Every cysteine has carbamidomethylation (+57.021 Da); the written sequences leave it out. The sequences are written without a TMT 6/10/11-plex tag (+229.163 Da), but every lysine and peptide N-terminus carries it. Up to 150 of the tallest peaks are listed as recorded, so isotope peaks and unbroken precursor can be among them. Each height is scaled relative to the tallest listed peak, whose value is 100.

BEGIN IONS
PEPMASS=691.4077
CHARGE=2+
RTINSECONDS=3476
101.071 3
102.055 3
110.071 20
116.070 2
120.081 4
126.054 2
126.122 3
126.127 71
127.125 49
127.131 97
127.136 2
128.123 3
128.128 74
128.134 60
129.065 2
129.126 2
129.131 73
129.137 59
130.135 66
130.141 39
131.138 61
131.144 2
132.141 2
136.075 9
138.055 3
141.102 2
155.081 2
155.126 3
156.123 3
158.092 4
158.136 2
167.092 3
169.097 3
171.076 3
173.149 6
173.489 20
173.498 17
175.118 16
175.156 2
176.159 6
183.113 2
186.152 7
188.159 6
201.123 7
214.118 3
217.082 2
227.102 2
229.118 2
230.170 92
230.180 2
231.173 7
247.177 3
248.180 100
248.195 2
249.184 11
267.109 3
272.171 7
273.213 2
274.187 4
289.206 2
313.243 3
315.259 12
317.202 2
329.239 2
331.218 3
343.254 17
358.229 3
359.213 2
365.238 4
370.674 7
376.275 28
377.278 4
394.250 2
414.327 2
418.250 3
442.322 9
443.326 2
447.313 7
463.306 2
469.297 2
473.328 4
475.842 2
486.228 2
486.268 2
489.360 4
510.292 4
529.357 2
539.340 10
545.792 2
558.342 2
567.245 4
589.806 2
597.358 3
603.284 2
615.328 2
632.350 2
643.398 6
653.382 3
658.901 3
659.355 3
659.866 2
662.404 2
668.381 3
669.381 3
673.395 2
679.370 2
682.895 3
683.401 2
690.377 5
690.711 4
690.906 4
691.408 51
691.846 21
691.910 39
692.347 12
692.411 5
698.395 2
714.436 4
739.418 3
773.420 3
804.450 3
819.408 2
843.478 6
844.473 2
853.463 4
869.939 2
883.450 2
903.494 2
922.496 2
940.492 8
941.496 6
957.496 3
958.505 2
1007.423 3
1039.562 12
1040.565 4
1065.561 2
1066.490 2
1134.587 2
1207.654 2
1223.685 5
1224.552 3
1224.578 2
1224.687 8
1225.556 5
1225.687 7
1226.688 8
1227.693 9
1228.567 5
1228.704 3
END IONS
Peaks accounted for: 376.275 y(1) +K, 539.340 y(2) +Y, 668.381 y(3) +E, 739.418 y(4) +A, 853.463 y(5) +N, 940.492 y(6) +S, 1039.562 y(7) +V, 343.254 b(1) +I, 442.322 b(2) +V, 529.357 b(3) +S, 643.398 b(4) +N, 714.436 b(5) +A, 843.478 b(6) +E, 315.259 a(1), 414.327 a(2), 682.895 precursor-NH3++, 691.408 precursor++, 102.055 Imm-E, 136.075 Imm-Y, 230.170 intact tag, 126.122 reporter, 126.127 reporter, 127.125 reporter, 127.131 reporter, 127.136 reporter, 128.123 reporter, 128.128 reporter, 128.134 reporter, 129.126 reporter, 129.131 reporter, 129.137 reporter, 130.135 reporter, 130.141 reporter, 131.138 reporter, 131.144 reporter, 132.141 reporter M+1, 231.173 intact tag M+1, 377.278 y(1) M+1, 443.326 b(2) M+1, 683.401 precursor-NH3++ M+1, 691.910 precursor++ M+1, 692.411 precursor++ M+2, 941.496 y(6) M+1, 1040.565 y(7) M+1
Best match: IVSNAEYK, probability 99%
Intensity explained: 66%
Bond coverage: 7 of 7
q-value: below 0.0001
Measured neutral mass: 1380.801 Da
Order taken from the database: none

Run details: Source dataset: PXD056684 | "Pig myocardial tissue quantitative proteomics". The sample originates from Sus scrofa domesticus. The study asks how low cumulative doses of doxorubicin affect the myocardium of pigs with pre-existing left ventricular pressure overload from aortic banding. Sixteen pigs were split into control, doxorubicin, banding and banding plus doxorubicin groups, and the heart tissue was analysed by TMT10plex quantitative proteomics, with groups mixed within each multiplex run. Sample details: strain: Large White; material: myocardial tissue. Cleaved with trypsin. Fragment spectra were generated by HCD and measured on Orbitrap Fusion.